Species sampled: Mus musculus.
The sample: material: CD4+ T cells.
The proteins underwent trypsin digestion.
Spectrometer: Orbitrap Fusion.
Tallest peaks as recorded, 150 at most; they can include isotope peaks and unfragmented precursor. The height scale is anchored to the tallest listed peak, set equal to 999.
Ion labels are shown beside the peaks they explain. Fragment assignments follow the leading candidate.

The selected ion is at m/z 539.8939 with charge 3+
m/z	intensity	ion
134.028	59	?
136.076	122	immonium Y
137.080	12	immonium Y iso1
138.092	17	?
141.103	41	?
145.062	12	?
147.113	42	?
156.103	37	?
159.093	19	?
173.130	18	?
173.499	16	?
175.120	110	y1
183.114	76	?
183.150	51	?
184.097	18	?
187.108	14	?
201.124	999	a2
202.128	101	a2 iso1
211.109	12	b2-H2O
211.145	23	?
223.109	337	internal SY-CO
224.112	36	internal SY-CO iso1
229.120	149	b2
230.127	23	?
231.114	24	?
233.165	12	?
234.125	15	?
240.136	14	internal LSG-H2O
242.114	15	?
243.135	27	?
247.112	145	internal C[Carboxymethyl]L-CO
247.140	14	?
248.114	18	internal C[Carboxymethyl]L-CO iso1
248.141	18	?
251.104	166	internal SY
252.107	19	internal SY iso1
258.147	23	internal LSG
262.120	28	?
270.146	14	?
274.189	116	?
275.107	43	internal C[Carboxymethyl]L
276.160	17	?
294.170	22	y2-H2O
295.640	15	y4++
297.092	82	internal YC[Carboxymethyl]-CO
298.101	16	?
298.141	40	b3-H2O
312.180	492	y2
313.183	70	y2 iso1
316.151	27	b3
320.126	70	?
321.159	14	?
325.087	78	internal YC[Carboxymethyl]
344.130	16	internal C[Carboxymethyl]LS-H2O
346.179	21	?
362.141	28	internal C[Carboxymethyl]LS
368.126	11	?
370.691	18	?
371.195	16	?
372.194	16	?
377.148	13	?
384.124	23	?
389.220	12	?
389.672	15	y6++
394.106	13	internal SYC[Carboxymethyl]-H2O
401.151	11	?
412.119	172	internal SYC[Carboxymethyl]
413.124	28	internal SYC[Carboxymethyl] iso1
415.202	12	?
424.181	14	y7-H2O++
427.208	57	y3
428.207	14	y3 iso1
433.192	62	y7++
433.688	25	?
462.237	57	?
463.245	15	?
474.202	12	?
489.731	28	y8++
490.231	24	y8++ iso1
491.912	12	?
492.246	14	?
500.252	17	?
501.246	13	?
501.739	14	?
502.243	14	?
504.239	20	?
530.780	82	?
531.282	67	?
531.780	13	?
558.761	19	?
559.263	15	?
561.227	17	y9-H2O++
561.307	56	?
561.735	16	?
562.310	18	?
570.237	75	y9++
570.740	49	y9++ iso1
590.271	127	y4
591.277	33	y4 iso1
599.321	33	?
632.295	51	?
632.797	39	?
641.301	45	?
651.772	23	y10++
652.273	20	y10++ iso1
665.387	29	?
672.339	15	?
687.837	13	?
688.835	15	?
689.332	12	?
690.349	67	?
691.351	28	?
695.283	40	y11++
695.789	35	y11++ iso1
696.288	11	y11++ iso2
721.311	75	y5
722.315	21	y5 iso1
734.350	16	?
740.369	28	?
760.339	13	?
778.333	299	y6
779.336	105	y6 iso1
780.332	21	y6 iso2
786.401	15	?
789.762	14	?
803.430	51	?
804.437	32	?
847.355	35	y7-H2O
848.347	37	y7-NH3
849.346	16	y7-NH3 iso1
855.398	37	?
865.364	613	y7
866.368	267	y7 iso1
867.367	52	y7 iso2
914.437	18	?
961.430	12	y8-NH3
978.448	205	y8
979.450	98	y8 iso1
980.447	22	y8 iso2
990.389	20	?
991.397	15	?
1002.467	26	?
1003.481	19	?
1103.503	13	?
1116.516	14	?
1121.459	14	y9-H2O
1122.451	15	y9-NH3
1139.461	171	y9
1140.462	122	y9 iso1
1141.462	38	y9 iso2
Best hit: DLSYC[Carboxymethyl]LSGMYDHR 99%
Elemental formula: C68H100N18O24S2 | Theoretical neutral mass: 1616.6599 Da | Mass error: -0.0 ppm | Matched intensity: 74% | Bonds covered: 11 of 12 | Source protein: Heterogeneous nuclear ribonucleoprotein F (Hnrnpf, Q9Z2X1) | Measured neutral mass: 1616.660 Da | Order not fixed by the main ion series: D1-L2
Probably co-isolated: SGPLFNFDVHDDVR, 3+, precursor 539.93. Ions: b2 (145.06), b3 (242.11), y2 (274.19), y5 (641.30), y6 (740.37), y7 (855.40), y8 (1002.47), y9 (1116.52)